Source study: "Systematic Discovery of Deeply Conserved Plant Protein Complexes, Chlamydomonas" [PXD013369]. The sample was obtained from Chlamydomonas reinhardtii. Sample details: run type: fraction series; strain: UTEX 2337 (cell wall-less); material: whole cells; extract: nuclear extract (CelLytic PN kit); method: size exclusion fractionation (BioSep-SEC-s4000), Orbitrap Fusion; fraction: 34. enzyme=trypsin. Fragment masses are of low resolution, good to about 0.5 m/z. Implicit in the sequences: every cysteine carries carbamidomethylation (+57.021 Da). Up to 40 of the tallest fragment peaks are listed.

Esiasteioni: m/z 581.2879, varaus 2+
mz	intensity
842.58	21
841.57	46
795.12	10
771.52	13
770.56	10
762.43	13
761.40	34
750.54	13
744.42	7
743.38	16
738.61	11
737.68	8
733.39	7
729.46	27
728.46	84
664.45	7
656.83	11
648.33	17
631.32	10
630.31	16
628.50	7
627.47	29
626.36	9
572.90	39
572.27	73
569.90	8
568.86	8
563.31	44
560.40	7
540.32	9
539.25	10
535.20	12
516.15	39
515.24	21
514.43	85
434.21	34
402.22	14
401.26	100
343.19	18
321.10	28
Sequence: CCITLLPER [firm]
Modified residues: only the fixed ones
Elemental formula: C48H84N14O15S2
Calculated mass: 1160.5682 Da
Error: -6.0 ppm
Matched intensity: 70%
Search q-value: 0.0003
Fragment ions:
- y_3 +PER, 401.26
- y_4 +L, 514.43
- y_5 +L, 627.47
- y_6 +T, 728.46
- y_7 +I, 841.57
- b_2 +CC, 321.10
- b_3 +I, 434.21
- b_4 +T, 535.20
- b_5 +L, 648.33
- b_6 +L, 761.40
- b_5-18, 630.31
- b_6-18, 743.38
- a_6, 733.39
- precursor-18(2+), 572.27
- y_3+i, 402.22
- y_4+i, 515.24
- y_5+i, 628.50
- y_6+i, 729.46
- b_6+i, 762.43
- y_7+i, 842.58